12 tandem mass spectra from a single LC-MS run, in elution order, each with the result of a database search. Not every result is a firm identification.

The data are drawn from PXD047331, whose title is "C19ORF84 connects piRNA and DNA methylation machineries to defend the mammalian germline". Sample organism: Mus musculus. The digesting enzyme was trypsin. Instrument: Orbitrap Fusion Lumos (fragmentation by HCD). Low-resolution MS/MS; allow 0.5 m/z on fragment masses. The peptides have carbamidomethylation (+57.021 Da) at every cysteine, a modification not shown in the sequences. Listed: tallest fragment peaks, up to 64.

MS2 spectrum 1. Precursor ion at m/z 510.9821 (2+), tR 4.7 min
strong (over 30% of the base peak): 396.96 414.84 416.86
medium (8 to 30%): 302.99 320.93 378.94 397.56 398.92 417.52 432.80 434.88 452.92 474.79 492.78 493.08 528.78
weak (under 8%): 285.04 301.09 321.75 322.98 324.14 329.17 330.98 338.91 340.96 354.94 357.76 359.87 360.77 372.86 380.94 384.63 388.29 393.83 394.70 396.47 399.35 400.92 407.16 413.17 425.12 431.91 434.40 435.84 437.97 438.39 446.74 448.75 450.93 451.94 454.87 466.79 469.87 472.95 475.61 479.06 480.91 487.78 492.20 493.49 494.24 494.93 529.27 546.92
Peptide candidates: not identified
Neutral mass: 1019.950 Da

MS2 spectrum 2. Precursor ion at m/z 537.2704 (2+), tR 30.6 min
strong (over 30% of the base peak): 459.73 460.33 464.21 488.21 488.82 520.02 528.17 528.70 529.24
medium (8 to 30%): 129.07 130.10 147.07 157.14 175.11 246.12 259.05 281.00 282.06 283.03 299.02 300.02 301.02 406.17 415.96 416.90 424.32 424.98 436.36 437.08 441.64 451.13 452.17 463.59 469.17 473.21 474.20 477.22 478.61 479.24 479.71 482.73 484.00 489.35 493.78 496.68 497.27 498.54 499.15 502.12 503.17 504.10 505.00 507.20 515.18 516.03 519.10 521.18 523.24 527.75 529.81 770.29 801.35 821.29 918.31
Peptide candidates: no confident match
Neutral mass: 1072.526 Da

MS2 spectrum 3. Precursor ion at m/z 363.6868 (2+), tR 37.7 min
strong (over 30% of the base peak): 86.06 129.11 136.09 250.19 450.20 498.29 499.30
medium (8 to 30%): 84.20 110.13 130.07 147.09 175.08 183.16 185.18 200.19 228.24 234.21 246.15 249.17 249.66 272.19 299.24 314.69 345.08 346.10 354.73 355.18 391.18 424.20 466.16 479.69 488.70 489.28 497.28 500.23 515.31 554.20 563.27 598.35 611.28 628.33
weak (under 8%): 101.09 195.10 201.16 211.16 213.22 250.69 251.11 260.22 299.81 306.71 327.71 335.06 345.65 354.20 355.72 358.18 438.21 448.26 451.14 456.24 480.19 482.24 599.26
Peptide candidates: no confident match
Neutral mass: 725.359 Da

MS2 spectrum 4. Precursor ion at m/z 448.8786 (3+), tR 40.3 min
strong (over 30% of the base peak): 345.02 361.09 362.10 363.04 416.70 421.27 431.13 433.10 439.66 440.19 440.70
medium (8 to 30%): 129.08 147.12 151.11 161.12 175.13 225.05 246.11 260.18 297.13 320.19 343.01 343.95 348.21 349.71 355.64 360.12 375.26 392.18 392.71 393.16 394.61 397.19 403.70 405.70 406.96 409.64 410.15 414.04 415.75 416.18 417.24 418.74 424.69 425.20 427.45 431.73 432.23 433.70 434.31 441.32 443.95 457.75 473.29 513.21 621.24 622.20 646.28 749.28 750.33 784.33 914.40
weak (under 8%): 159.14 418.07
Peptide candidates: no reliable match
Neutral mass: 1343.614 Da

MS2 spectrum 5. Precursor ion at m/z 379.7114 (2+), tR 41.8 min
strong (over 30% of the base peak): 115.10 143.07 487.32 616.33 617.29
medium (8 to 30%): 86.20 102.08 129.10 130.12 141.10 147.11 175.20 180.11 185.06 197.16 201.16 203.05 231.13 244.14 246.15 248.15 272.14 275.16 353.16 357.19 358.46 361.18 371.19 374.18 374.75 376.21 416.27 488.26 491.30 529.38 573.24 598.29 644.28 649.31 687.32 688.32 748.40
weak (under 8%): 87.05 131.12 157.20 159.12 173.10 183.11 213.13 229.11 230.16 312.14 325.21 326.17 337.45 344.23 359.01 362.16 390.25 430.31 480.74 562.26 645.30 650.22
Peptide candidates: {"AAELQAR": "very likely, 95%"}
Elemental formula: C31H55N11O11 | Neutral mass: 757.408 Da
Assigned peaks: 175.20 (y1), 246.15 (y2), 374.18 (y3), 487.32 (y4), 616.33 (y5), 687.32 (y6), 344.23 (y6++), 143.07 (b2), 272.14 (b3), 229.11 (y2-NH3), 598.29 (y5-H2O), 115.10 (a2), 244.14 (a3), 357.19 (y3-NH3 or a4), 86.20 (imm(L/I)), 488.26 (y4 isotope), 617.29 (y5 isotope), 688.32 (y6 isotope)

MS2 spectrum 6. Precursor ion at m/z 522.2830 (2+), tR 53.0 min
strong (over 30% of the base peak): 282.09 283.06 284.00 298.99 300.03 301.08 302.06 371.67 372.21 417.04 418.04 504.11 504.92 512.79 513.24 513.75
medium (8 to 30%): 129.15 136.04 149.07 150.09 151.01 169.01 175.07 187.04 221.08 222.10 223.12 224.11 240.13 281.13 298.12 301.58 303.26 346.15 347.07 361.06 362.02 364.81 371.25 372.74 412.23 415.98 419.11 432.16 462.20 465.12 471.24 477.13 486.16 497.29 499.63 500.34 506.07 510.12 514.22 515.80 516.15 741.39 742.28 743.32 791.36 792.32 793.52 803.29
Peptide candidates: no reliable match
Neutral mass: 1042.551 Da

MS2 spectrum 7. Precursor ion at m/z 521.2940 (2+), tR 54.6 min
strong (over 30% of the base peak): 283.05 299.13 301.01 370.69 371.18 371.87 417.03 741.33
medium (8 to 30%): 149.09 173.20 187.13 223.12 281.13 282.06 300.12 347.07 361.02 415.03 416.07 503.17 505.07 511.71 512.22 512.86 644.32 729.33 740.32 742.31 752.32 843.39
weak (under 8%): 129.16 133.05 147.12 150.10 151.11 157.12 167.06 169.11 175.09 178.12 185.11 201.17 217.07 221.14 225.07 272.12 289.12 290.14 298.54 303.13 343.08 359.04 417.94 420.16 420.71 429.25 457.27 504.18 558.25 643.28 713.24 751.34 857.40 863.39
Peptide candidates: not identified
Neutral mass: 1040.573 Da

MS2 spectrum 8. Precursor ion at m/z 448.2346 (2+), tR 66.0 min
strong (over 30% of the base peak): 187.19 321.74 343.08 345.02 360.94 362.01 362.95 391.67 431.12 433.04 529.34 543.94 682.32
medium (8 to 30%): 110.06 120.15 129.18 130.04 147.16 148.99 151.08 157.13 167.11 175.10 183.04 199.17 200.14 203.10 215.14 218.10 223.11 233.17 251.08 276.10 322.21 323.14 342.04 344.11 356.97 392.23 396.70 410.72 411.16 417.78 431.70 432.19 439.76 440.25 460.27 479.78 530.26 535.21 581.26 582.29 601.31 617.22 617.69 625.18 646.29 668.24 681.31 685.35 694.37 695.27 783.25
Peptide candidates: unidentified
Neutral mass: 894.455 Da

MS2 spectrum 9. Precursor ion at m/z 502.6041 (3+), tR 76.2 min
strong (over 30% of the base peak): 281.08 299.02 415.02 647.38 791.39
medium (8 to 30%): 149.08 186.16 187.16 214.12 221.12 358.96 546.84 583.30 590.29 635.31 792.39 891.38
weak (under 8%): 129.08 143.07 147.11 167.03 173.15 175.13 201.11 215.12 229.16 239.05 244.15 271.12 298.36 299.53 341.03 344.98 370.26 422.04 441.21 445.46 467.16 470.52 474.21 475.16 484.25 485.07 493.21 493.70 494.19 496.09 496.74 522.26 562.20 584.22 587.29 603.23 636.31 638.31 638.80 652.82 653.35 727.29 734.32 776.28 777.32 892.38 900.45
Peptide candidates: unassigned
Neutral mass: 1504.790 Da

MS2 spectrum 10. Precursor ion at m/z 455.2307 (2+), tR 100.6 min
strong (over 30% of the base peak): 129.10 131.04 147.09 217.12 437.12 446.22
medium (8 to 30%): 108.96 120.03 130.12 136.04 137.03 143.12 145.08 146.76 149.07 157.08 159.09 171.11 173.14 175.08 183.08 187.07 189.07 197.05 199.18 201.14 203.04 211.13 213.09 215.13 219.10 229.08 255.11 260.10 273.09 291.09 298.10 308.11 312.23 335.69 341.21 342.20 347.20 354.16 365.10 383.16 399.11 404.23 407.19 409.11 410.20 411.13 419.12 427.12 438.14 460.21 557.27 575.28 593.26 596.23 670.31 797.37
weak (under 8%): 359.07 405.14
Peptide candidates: not identified
Neutral mass: 908.447 Da

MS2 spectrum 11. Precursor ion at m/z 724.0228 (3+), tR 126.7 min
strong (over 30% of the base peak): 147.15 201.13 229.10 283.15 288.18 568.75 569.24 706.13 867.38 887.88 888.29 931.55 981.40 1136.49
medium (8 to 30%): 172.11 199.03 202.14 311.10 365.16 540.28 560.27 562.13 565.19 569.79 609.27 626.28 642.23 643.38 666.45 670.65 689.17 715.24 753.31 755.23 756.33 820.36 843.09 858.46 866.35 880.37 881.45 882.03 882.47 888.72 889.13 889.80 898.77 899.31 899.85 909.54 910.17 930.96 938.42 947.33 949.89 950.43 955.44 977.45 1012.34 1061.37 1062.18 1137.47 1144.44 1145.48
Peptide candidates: no reliable match
Neutral mass: 2169.047 Da

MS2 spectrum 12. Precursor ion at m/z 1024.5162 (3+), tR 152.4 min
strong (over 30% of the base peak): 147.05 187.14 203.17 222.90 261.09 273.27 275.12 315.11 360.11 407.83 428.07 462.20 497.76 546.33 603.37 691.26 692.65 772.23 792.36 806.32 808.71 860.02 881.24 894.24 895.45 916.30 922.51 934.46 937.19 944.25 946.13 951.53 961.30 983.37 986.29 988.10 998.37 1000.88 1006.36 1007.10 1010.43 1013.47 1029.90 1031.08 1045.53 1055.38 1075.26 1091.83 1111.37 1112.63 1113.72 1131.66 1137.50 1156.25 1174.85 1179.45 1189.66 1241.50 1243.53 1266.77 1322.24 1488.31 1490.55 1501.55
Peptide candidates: unidentified
Neutral mass: 3070.527 Da